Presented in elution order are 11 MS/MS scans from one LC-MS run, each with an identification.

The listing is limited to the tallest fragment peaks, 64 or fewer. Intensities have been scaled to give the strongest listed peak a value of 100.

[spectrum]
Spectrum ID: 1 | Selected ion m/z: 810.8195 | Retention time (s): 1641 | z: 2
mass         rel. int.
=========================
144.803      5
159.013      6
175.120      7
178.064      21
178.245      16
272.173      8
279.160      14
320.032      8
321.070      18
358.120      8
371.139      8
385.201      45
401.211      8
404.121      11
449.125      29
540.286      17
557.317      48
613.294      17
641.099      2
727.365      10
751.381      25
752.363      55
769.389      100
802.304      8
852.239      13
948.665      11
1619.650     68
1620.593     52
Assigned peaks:
- y6, 769.389
- y6-NH3, 752.363
- y4, 557.317
- y6 2+, 385.201
- b3, 449.125
- y6-H2O, 751.381
- b2, 321.070
- y4-NH3, 540.286
- b7, 852.239
- C(cam)GAD internal, 404.121
- y2, 272.173
- precursor-NH3 2+, 802.304
- y1, 175.120
Assignment: C(cam)C(cam)QC(cam)GADPDERPR
Confidence in the match: 99%
Modifications: carbamidomethylation on C1, carbamidomethylation on C2 and carbamidomethylation on C4; Molecular formula: C60H97N23O24S3; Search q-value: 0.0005; Measured neutral mass: 1619.624 Da; Stretches of unproven order: C4-D7, P8-D9, E10-R11

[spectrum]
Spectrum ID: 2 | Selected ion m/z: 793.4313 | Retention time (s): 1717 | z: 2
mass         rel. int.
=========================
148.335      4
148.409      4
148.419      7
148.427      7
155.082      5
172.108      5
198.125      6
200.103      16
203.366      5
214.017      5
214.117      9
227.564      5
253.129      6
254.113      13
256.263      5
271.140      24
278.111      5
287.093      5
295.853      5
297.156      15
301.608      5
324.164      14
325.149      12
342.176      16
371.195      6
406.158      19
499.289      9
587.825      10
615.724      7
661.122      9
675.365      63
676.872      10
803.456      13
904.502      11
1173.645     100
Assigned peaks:
- y12, 1173.645
- y7, 675.365
- b3, 271.140
- b2, 200.103
- b4, 342.176
- b4-H2O, 324.164
- b3-NH3, 254.113
- y8, 803.456
- b4-NH3, 325.149
- y9, 904.502
- PTATK internal, 499.289
- AAA internal, 214.117
- PTAT internal, 371.195
- b3-H2O, 253.129
- a2, 172.108
Assignment: QAAAAPTATKPTSATAK
Confidence in the match: 90%
Modifications: none; Molecular formula: C67H116N20O24; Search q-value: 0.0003; From protein: Uncharacterized protein (g.14611, A0A1B6H237); Measured neutral mass: 1584.848 Da; Stretches of unproven order: Q1-A2, P6-A8, P11-K17

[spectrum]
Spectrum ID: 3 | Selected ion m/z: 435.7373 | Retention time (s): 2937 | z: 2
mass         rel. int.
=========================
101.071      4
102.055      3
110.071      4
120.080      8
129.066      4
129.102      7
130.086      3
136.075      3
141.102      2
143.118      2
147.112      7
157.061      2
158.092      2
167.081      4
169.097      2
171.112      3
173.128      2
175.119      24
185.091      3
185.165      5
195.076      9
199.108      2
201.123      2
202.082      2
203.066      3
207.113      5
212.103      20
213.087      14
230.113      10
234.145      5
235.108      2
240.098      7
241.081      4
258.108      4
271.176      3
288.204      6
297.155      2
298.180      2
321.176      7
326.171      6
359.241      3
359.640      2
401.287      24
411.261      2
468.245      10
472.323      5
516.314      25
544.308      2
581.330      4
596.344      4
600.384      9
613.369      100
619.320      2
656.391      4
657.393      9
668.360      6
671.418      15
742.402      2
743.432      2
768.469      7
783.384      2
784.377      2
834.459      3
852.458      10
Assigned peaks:
- y5, 613.369
- y4, 516.314
- y3, 401.287
- y1, 175.119
- PD internal, 213.087
- a2, 230.113
- b2-H2O, 240.098
- PDL internal, 326.171
- y2, 288.204
- b2-NH3, 241.081
- y5-NH3, 596.344
- a1, 101.071
- b2, 258.108
- PD-CO internal, 185.091
- immonium E, 102.055
- y2-NH3, 271.176
- y1-NH3, 158.092
- y5-H2O 2+, 298.180
- y6, 742.402
Assignment: QEPDLIR
Confidence in the match: 99%
Modifications: none; Molecular formula: C37H63N11O13; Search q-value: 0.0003; Measured neutral mass: 869.460 Da; Stretches of unproven order: none
Looks chimeric with: TPAQIALR (2+), giving b2 199.108, y3 359.241, y4 472.323, y5 600.384, y6 671.418, y7 768.469

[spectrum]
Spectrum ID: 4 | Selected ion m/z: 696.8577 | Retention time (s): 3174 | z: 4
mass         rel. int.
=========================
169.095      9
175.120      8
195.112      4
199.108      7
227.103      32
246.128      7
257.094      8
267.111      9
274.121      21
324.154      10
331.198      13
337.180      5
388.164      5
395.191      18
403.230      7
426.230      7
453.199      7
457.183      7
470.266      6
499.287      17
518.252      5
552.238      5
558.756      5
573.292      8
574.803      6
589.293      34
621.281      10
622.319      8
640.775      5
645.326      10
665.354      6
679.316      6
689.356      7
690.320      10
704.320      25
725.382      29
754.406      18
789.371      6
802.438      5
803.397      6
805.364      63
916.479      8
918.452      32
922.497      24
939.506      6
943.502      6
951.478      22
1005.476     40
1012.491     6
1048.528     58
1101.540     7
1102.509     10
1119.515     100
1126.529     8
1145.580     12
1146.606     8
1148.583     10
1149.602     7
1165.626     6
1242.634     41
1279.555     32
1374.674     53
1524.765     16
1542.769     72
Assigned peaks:
- b15, 1542.769
- y10, 1048.528
- b13, 1374.674
- y12, 1242.634
- y7, 725.382
- b9, 922.497
- y9, 951.478
- PAPE internal, 395.191
- b7, 754.406
- y5, 499.287
- b15-H2O, 1524.765
- y3, 331.198
- y11, 1145.580
- b11, 1148.583
- PEP internal, 324.154
- y11 2+, 573.292
- PEPE internal, 453.199
- b8 2+, 426.230
- b6-H2O, 665.354
- b11 2+, 574.803
Assignment: KKEEAPAPAPEPEPAPPPPEPEPAPSK
Confidence in the match: 90%
Modifications: none; Molecular formula: C126H194N30O41; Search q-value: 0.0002; From protein: EF-hand domain-containing protein (g.14571, A0A1B6F9K6); Measured neutral mass: 2783.402 Da; Stretches of unproven order: K1-A7, P10-E11, P12-E13, P14-A15, P19-E20, P21-E22, P23-A24, P25-K27
Looks chimeric with: IC(cam)NSLTDGEVER (2+), giving y1 175.120, b2 274.121, b3 388.164, y3 403.230, y5 589.293, y6 704.320, y7 805.364, y8 918.452, y9 1005.476, y11 1279.555

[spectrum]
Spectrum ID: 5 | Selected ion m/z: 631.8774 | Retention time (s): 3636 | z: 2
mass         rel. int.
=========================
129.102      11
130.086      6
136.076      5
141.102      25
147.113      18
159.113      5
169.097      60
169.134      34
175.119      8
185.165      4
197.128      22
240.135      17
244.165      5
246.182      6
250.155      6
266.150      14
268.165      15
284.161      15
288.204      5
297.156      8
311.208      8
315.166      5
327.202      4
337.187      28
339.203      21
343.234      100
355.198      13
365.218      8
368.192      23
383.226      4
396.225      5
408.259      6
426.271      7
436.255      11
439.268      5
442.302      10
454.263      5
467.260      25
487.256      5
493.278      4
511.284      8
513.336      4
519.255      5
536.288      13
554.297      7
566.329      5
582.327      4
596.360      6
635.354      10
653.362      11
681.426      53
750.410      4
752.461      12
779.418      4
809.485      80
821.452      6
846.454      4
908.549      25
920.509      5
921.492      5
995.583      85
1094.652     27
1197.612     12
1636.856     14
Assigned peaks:
- y3, 343.234
- y11, 995.583
- y9, 809.485
- b2, 169.097
- y7, 681.426
- PV-CO internal, 169.134
- b4-H2O, 337.187
- y12, 1094.652
- y10, 908.549
- a2, 141.102
- PV internal, 197.128
- PAAV internal, 339.203
- y1, 147.113
- APA internal, 240.135
- PVS internal, 284.161
- b3, 268.165
- PVS-H2O internal, 266.150
- b4, 355.198
- y8, 752.461
- b5-H2O, 436.255
- y1-H2O, 129.102
- y4, 442.302
- b6, 511.284
- GAPA internal, 297.156
- a5, 426.271
- b3-H2O, 250.155
- y2, 246.182
- b10, 821.452
- y13 2+, 596.360
- y1-NH3, 130.086
- b11, 920.509
- SVGA internal, 315.166
- b5, 454.263
- b6-H2O, 493.278
- b7, 582.327
- y5, 513.336
- PVSV internal, 383.226
- b9, 750.410
- a4, 327.202
Assignment: APVSVGAPAAVPVK
Confidence in the match: 99%
Modifications: none; Molecular formula: C58H99N15O16; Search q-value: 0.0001; Measured neutral mass: 1261.740 Da; Stretches of unproven order: P8-A9

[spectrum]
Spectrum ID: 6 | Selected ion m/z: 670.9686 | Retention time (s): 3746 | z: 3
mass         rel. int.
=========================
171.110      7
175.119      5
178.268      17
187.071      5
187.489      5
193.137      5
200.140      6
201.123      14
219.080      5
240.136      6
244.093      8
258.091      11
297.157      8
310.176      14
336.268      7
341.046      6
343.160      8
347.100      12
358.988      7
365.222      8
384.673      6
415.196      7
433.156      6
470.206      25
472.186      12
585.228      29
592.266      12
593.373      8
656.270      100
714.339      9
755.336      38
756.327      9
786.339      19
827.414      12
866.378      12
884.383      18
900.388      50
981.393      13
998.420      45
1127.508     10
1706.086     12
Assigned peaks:
- y5, 656.270
- b8, 900.388
- y8, 998.420
- y6, 755.336
- y4, 585.228
- y3, 470.206
- b7, 786.339
- y7, 884.383
- y2, 310.176
- y8-NH3, 981.393
- PC(cam)VD internal, 472.186
- ADC(cam) internal, 347.100
- y7-H2O, 866.378
- PC(cam) internal, 258.091
- b10, 1127.508
- DNL internal, 343.160
- b3-H2O, 297.157
- NE internal, 244.093
- b7-H2O 2+, 384.673
- b2, 187.071
Assignment: GEKPC(cam)VDNLNEVADC(cam)YK
Confidence in the match: 99%
Modifications: carbamidomethylation on C5 and carbamidomethylation on C15; Molecular formula: C83H131N23O31S2; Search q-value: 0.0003; From protein: CHCH domain-containing protein (g.17533, A0A1B6GCQ6); Measured neutral mass: 2009.884 Da; Stretches of unproven order: G1-E2, K3-D7, Y16-K17

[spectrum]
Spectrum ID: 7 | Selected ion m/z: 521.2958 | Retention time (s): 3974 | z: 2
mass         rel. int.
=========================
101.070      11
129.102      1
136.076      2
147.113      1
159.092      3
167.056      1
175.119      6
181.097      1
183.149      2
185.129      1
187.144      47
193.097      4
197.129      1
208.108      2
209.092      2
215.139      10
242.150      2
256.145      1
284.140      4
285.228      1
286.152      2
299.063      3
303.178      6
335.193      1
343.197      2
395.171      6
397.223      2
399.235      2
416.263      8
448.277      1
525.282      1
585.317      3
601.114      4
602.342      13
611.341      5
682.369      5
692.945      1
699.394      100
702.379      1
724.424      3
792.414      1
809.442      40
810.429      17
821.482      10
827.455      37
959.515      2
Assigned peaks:
- y5, 699.394
- a2, 187.144
- y6, 827.455
- y6-NH3, 810.429
- y4, 602.342
- immonium Q, 101.070
- b2, 215.139
- y3, 416.263
- y2, 303.178
- y1, 175.119
- y5-NH3, 682.369
- PW internal, 284.140
- immonium W, 159.092
- y4-NH3, 585.317
- y2-NH3, 286.152
- y3-NH3, 399.235
- b3, 343.197
- PWL internal, 397.223
- IQ internal, 242.150
- IQPW internal, 525.282
- PW-CO internal, 256.145
- b2-H2O, 197.129
Assignment: TIQPWLQR
Confidence in the match: 99%
Modifications: none; Molecular formula: C48H76N14O12; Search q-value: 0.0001; Measured neutral mass: 1040.577 Da; Stretches of unproven order: T1-I2
Looks chimeric with: GYPLYLSTK (2+), giving y1 147.113, y3 335.193, y4 448.277, y5 611.341, y6 724.424, y7 821.482

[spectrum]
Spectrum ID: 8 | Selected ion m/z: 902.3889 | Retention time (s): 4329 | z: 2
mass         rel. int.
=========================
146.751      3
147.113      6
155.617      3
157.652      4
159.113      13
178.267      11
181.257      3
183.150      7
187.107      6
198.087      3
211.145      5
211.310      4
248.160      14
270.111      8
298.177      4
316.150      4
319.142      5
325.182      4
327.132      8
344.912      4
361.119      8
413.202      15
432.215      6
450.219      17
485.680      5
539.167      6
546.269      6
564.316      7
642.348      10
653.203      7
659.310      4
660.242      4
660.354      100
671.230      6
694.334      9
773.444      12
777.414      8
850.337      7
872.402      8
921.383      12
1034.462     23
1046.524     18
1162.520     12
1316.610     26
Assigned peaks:
- y6, 660.354
- y4, 450.219
- PLSD internal, 413.202
- y2, 248.160
- y7, 773.444
- y6-H2O, 642.348
- b3, 327.132
- C(cam)EA internal, 361.119
- LP-CO internal, 183.150
- b6, 671.230
- b5-H2O, 539.167
- y4-H2O, 432.215
- y1, 147.113
- y5-NH3, 546.269
- LP internal, 211.145
- LSD internal, 316.150
- PLS internal, 298.177
- a2, 198.087
Assignment: (pyro)-QNTDDNC(cam)EALPLSDTK
Confidence in the match: 90%
Modifications: cyclisation to pyroglutamate on the N-terminus and carbamidomethylation on C7; Molecular formula: C72H114N20O32S; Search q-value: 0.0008; From protein: Uncharacterized protein (g.18179, A0A1B6FYU9); Measured neutral mass: 1802.763 Da; Stretches of unproven order: Q1-T3, D4-N6, C7-A9, P11-L12, S13-D14

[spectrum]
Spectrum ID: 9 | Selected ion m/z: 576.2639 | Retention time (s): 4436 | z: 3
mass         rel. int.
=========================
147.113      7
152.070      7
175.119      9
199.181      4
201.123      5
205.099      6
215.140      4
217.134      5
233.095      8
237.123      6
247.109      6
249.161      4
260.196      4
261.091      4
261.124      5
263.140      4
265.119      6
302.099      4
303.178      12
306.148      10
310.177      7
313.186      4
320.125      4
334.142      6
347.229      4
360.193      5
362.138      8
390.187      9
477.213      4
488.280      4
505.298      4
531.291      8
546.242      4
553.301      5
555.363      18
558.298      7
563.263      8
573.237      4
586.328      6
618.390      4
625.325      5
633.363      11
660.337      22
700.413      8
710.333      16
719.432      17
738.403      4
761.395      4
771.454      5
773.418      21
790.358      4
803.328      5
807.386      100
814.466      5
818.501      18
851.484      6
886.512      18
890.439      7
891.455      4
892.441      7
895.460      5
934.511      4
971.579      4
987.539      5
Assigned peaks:
- y6, 807.386
- y5, 710.333
- y1, 175.119
- b3, 362.138
- y4, 563.263
- b2, 233.095
- a3, 334.142
- a2, 205.099
- b8-H2O, 803.328
- y6-NH3, 790.358
- b6-H2O, 573.237
- y4-NH3, 546.242
Assignment: TMEGATETVPFQEMR
Confidence in the match: 90%
Modifications: none; Molecular formula: C72H115N19O26S2; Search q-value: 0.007; From protein: DUF4795 domain-containing protein (g.27942, A0A1B6GVF0); Measured neutral mass: 1725.770 Da; Stretches of unproven order: T1-M2, G4-V9, Q12-M14

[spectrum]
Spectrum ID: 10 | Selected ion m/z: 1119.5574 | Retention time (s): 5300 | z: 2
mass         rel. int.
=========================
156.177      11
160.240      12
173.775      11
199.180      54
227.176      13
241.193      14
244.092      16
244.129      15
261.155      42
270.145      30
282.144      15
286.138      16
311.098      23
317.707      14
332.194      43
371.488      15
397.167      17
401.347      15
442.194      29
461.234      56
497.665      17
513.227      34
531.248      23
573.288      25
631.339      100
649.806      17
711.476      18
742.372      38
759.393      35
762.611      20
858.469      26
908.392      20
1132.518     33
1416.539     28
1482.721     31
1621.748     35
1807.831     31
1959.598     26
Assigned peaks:
- y6, 631.339
- y4, 461.234
- a2, 199.180
- y3, 332.194
- y2, 261.155
- y7-NH3, 742.372
- y7, 759.393
- y8, 858.469
- b6, 573.288
- IGD internal, 286.138
- y2-NH3, 244.129
- b2, 227.176
Assignment: LIGDSSLAFTTNC(cam)VQGIEANK
Confidence in the match: 90%
Modifications: carbamidomethylation on C13; Molecular formula: C95H156N26O34S; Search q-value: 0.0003; From protein: Fumarase C C-terminal domain-containing protein (g.31437, A0A1B6FWX4); Measured neutral mass: 2237.100 Da; Stretches of unproven order: G3-S6, L7-C13, G16-I17, N20-K21

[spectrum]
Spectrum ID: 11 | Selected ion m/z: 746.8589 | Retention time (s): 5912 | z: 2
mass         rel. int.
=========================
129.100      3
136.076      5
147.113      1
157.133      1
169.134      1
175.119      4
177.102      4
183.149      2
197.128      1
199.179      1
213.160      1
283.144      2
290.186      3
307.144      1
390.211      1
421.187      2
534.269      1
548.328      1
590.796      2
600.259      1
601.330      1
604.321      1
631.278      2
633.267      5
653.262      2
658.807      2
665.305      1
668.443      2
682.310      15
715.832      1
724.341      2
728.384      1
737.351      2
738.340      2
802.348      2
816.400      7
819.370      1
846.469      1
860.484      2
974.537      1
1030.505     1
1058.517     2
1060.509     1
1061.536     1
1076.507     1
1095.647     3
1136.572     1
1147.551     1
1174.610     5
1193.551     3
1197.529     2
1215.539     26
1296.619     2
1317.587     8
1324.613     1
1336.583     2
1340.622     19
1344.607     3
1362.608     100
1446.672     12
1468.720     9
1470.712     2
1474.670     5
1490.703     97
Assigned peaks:
- immonium Y, 136.076
- y1, 175.119
- y10, 1336.583
- b8, 1058.517
- precursor-NH3 2+, 738.340
- y8, 1060.509
Assignment: REFYFAIMMER
Confidence in the match: 90%
Modifications: none; Molecular formula: C68H101N17O17S2; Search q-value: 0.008; From protein: Succinate--CoA ligase [ADP-forming] subunit beta, mitochondrial (g.22201, A0A1B6FSU6); Measured neutral mass: 1491.703 Da; Stretches of unproven order: E2-F3, Y4-M8, M9-E10

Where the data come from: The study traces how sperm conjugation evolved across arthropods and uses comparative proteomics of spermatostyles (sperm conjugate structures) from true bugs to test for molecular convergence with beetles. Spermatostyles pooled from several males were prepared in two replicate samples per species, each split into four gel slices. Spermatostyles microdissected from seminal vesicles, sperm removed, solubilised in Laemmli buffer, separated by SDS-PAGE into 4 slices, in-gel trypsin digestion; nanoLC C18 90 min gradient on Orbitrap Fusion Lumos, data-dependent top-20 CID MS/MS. Experimental condition: organism: Cuerna striata; material: spermatostyles (pooled from several males); extract: SDS-PAGE gel slice, in-gel tryptic digest; fraction: gel slice 3. Proteins were digested with trypsin. The instrument used was Orbitrap Fusion Lumos.